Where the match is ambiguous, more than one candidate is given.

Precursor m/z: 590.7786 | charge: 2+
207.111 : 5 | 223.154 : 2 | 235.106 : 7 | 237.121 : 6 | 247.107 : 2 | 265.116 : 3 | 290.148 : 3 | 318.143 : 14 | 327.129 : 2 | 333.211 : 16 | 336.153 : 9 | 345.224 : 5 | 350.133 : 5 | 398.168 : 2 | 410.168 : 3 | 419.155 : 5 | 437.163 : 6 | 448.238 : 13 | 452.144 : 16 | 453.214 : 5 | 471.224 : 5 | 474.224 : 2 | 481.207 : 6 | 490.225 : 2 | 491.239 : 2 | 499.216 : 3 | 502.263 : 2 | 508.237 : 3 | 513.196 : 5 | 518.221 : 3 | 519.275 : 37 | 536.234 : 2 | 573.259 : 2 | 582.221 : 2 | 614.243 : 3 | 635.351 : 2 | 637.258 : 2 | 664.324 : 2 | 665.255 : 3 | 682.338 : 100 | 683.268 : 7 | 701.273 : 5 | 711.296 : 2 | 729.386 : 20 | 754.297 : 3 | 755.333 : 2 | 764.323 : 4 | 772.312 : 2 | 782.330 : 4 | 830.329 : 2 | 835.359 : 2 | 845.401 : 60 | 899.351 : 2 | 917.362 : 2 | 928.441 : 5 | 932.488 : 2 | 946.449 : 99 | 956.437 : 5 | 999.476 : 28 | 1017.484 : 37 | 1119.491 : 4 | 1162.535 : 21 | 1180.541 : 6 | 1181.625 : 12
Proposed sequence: YATYYADSVK
Est. probability: 0.99
Molecular formula: C55H77N11O18
Calculated mass: 1179.5448 Da
Precursor mass error: -1.8 ppm
Matched intensity: 75%
Cleavages seen: 7 of 9
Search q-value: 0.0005
Peptide ends: one end was not made by the enzyme
Order taken from the database: S8-K10
Peak labels:
207.111 : 5 <a2> | 223.154 : 2 <?> | 235.106 : 7 <b2> | 237.121 : 6 <TY-CO internal> | 247.107 : 2 <TY-H2O internal> | 265.116 : 3 <TY internal> | 290.148 : 3 <?> | 318.143 : 14 <b3-H2O> | 327.129 : 2 <?> | 333.211 : 16 <y3> | 336.153 : 9 <b3> | 345.224 : 5 <?> | 350.133 : 5 <YAD internal> | 398.168 : 2 <YYA internal> | 410.168 : 3 <?> | 419.155 : 5 <?> | 437.163 : 6 <YADS internal> | 448.238 : 13 <y4> | 452.144 : 16 <?> | 453.214 : 5 <?> | 471.224 : 5 <a4> | 474.224 : 2 <?> | 481.207 : 6 <b4-H2O> | 490.225 : 2 <?> | 491.239 : 2 <?> | 499.216 : 3 <b4> | 502.263 : 2 <?> | 508.237 : 3 <?> | 513.196 : 5 <YYAD internal> | 518.221 : 3 <?> | 519.275 : 37 <y5> | 536.234 : 2 <?> | 573.259 : 2 <?> | 582.221 : 2 <?> | 614.243 : 3 <?> | 635.351 : 2 <?> | 637.258 : 2 <?> | 664.324 : 2 <y6-H2O> | 665.255 : 3 <?> | 682.338 : 100 <y6> | 683.268 : 7 <?> | 701.273 : 5 <?> | 711.296 : 2 <?> | 729.386 : 20 <?> | 754.297 : 3 <?> | 755.333 : 2 <?> | 764.323 : 4 <?> | 772.312 : 2 <?> | 782.330 : 4 <?> | 830.329 : 2 <b7-H2O> | 835.359 : 2 <?> | 845.401 : 60 <y7> | 899.351 : 2 <?> | 917.362 : 2 <b8-H2O> | 928.441 : 5 <y8-H2O> | 932.488 : 2 <?> | 946.449 : 99 <y8> | 956.437 : 5 <?> | 999.476 : 28 <y9-H2O> | 1017.484 : 37 <y9> | 1119.491 : 4 <?> | 1162.535 : 21 <?> | 1180.541 : 6 <precursor> | 1181.625 : 12 <?>

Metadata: organism=Rattus norvegicus. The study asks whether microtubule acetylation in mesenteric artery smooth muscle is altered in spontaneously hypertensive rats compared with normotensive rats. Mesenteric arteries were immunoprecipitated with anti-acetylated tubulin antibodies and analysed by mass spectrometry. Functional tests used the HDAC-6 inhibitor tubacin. Peptides were produced with trypsin as the protease. For these measurements the instrument was timsTOF Pro. Note that fragments of known charge are reported as if singly charged.